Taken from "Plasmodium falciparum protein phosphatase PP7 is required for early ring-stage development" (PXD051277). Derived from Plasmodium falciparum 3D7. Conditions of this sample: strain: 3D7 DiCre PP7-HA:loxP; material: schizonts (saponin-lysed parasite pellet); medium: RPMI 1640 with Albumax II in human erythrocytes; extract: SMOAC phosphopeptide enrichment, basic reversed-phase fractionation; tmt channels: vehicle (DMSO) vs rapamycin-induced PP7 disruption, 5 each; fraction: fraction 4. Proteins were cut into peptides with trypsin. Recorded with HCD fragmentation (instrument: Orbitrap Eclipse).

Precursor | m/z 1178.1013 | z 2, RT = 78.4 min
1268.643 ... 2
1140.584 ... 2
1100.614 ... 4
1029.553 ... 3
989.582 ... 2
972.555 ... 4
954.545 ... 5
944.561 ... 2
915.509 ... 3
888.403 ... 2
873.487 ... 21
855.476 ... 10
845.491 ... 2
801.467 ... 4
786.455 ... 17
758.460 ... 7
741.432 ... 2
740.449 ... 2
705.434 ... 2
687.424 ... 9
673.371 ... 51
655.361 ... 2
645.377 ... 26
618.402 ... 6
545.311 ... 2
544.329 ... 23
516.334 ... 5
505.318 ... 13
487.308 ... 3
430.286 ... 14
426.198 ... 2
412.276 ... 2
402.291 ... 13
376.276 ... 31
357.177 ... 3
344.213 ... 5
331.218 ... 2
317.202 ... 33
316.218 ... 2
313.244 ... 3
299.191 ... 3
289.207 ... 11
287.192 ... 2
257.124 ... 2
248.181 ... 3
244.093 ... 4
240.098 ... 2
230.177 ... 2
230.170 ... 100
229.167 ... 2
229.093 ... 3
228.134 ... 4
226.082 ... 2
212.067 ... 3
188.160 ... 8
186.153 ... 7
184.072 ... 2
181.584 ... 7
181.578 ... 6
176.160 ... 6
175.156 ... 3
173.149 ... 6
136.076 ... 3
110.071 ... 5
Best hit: [+229.1629]-SINEISVQQNNNS[+79.9663]IEK[+229.1629]
Posterior probability: 99%
Molecular formula: C90[13C]8H166N25[15N]2O37P; Theoretical neutral mass: 2354.1885 Da; Error: -0.2 ppm; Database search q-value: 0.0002; Precursor neutral mass: 2354.188 Da; Residues whose order the peaks leave open: Q9-S13
Peak assignments:
ion	m/z
internal NE-H2O	226.082
internal IN	228.134
internal NN	229.093
tag ion	230.170
internal NE	244.093
internal QQ	257.124
a1	289.207
b1	317.202
internal INE	357.177
y1	376.276
a2	402.291
b2-H2O	412.276
b2	430.286
y2-H2O	487.308
y2	505.318
a3	516.334
b3	544.329
y3	618.402
a4	645.377
b4-H2O	655.361
b4	673.371
y4-H3PO4	687.424
a5	758.460
b5	786.455
y5-H3PO4	801.467
a6	845.491
b6-H2O	855.476
b6	873.487
y6-H3PO4	915.509
a7	944.561
b7-H2O	954.545
b7	972.555
y7-H3PO4	1029.553
b8	1100.614